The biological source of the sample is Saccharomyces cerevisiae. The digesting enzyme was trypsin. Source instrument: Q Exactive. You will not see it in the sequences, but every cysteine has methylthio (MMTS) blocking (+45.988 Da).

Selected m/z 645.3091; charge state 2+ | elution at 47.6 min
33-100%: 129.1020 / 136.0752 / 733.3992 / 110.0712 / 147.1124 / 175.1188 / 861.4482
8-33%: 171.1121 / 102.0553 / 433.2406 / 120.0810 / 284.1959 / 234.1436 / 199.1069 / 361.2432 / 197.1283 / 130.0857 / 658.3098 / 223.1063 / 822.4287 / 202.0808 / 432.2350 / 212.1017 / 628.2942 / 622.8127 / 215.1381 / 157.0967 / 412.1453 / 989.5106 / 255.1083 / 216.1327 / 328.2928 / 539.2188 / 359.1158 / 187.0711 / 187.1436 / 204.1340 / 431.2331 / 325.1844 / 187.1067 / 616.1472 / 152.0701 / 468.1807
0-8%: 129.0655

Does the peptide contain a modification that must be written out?
No, nothing to report.

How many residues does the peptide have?
Number of residues: 11.

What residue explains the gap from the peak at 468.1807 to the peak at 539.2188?
A gap of 71.0381 fits alanine (A), residue mass 71.0371.

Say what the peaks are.
  147.1124 y1+ +K
  234.1436 y2+ +S
  822.4287 y7+
  202.0808 b2+ +SN
  468.1807 b4+ +EH
  539.2188 b5+ +A
  129.1020 y1-H2O+
  130.0857 y1-NH3+
  216.1327 y2-H2O+
  102.0553 immonium E
  110.0712 immonium H
  120.0810 immonium F

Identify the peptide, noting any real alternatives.
SNEHAQLEFSK
Posterior probability: 99%
Other possibilities: nothing close